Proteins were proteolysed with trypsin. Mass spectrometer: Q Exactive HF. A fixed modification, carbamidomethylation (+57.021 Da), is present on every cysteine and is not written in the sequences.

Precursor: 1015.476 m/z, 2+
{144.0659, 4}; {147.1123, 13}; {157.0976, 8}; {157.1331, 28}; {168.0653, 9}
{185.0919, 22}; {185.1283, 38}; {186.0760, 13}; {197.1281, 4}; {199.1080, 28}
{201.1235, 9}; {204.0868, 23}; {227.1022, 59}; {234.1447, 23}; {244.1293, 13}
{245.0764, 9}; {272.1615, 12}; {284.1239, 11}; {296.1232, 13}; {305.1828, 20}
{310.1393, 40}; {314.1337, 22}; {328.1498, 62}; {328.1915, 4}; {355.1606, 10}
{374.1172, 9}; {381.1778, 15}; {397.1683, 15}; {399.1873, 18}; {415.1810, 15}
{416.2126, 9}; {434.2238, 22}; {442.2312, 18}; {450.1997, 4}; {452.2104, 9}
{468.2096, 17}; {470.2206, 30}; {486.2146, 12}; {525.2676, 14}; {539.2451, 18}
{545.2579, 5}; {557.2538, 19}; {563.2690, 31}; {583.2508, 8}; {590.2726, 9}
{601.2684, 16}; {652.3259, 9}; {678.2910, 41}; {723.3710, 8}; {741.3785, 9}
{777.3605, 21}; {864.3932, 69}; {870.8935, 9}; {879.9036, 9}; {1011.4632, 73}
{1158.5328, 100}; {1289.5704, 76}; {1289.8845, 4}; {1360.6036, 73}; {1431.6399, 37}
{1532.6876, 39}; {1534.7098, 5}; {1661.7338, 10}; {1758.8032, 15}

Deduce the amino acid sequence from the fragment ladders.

The neutral mass is 2028.937 Da for the 2+ precursor at m/z 1015.476.

Reading the y ions from the C-terminus, with water plus a proton (19.018) as the start:
y1 147.1123: +128.0945 = K
y2 234.1447: +87.0324 = S
y3 305.1828: +71.0381 = A
y4 434.2238: +129.0410 = E
y5 563.2690: +129.0452 = E
y6 678.2910: +115.0220 = D
y7 777.3605: +99.0695 = V
y8 864.3932: +87.0327 = S
y9 1011.4632: +147.0700 = F
y10 1158.5328: +147.0696 = F
y11 1289.5704: +131.0376 = M
y12 1360.6036: +71.0332 = A
y13 1431.6399: +71.0363 = A
y14 1532.6876: +101.0477 = T
y15 1661.7338: +129.0462 = E
y16 1758.8032: +97.0694 = P
Intact peptide (MH+) less the final y ion: 271.14 = a gap, perhaps D + R

We read the b series from the N-terminus, starting from a proton (1.007):
b2 185.1283: +184.1210 = a gap, perhaps A + L/I
b3 272.1615: +87.0332 = S
b? 741.3785: +469.2170 = an unresolved gap

Partial sequence: (184.1210 Da)SPETAAMFFSVDEEASK.

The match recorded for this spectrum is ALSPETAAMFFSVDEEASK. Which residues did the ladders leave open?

Gap 184.1210 -> AL (184.121)
Whole peptide: calculated 2028.935 Da, measured 2028.937.

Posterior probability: 99%
Labelled peaks: 147.1123: y1, 234.1447: y2, 305.1828: y3, 434.2238: y4, 563.2690: y5, 678.2910: y6, 777.3605: y7, 864.3932: y8, 1011.4632: y9, 1158.5328: y10, 1289.5704: y11, 1360.6036: y12, 1431.6399: y13, 1532.6876: y14, 1661.7338: y15, 1758.8032: y16, 879.9036: y16^2, 185.1283: b2, 272.1615: b3, 741.3785: b8, 416.2126: y4-H2O, 545.2579: y5-H2O, 870.8935: y16-H2O^2, 652.3259: b7-H2O, 723.3710: b8-H2O, 157.1331: a2, 157.0976: SP-CO internal, 185.0919: SP internal, 199.1080: PE-CO internal, 201.1235: LS internal, 227.1022: PE internal, 244.1293: TAA internal, 245.0764: DE internal, 296.1232: SPE-H2O internal, 310.1393: PET-H2O internal, 314.1337: SPE internal, 328.1498: PET internal, 374.1172: DEE internal, 399.1873: PETA internal, 415.1810: SPET internal, 470.2206: PETAA internal, 601.2684: PETAAM internal